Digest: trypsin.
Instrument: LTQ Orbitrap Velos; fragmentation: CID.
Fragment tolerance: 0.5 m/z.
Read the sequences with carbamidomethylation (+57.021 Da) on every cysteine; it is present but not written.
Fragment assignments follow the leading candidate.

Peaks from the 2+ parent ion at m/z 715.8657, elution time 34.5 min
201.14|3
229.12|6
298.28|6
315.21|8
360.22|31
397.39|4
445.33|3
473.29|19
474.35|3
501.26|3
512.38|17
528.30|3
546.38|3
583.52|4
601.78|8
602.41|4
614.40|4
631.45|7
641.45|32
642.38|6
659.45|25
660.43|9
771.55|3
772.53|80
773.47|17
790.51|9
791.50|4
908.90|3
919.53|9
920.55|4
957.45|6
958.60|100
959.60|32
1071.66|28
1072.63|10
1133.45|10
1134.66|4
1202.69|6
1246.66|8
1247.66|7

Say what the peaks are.
298.28	y(2) +IR(+10)
397.39	y(3) +V
512.38	y(4) +D
641.45	y(5) +E
772.53	y(6) +M
958.60	y(7) +W
1071.66	y(8) +L
1202.69	y(9) +M
229.12	b(2) +DL
360.22	b(3) +M
473.29	b(4) +L
659.45	b(5) +W
790.51	b(6) +M
919.53	b(7) +E
1133.45	b(9) +DV
1246.66	b(10) +I
201.14	a(2)
445.33	a(4)
631.45	a(5)
474.35	b(4) iso1
642.38	y(5) iso1
660.43	b(5) iso1
773.47	y(6) iso1
791.50	b(6) iso1
920.55	b(7) iso1
959.60	y(7) iso1
1072.63	y(8) iso1
1247.66	b(10) iso1

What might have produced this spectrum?
DLMLWMEDVIR(+10)
Match confidence: 99%

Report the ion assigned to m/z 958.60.
Identity of m/z 958.60: y(7) - the last 7 residues (WMEDVIR), charge 1+.